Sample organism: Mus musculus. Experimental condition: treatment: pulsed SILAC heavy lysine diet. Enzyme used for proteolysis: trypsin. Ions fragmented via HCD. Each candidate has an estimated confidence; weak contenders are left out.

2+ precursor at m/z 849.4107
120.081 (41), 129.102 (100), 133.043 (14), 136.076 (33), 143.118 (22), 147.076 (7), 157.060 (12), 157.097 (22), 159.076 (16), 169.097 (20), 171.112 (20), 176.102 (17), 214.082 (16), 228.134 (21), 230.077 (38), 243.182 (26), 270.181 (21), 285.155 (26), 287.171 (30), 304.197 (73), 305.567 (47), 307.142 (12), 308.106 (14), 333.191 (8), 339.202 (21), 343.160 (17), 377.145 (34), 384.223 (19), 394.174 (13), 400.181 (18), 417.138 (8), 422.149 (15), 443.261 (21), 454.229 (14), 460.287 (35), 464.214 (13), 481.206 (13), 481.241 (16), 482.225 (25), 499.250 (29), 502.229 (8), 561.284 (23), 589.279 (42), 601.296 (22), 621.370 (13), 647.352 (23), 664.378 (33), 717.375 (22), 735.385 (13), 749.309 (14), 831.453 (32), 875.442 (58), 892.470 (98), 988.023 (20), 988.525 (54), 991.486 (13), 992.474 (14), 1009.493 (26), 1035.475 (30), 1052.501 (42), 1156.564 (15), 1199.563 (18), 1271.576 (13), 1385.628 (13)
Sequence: VGINDFC(+57.02)PMGFGVKR(+0.98), highly likely, 90%
Mods: carbamidomethylation on C7 and citrullination on R15
Theoretical neutral mass: 1696.8065 Da
Precursor error: +0.2 ppm
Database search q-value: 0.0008
Protein: Biglycan (Bgn, P28653)
Protein's organism: Mus musculus
Explained peaks:
- 176.10: y1
- 304.20: y2
- 460.29: y4
- 664.38: y6
- 892.47: y8
- 1052.50: y9
- 1199.56: y10
- 157.10: b2
- 270.18: b3
- 384.22: b4
- 499.25: b5
- 159.08: y1-NH3
- 287.17: y2-NH3
- 443.26: y4-NH3
- 647.35: y6-NH3
- 875.44: y8-NH3
- 1035.48: y9-NH3
- 481.24: b5-H2O
- 482.23: b5-NH3
- 129.10: a2
- 143.12: int(GI-CO)
- 171.11: int(GI)
- 228.13: int(IN)
- 230.08: int(ND)
- 285.16: int(GIN)
- 308.11: int(FC(+57.02))
- 343.16: int(IND)
- 377.15: int(NDF)
- 400.18: int(GIND)
- 589.28: int(PMGFGV)
- 120.08: immonium F
- 133.04: immonium C(cam)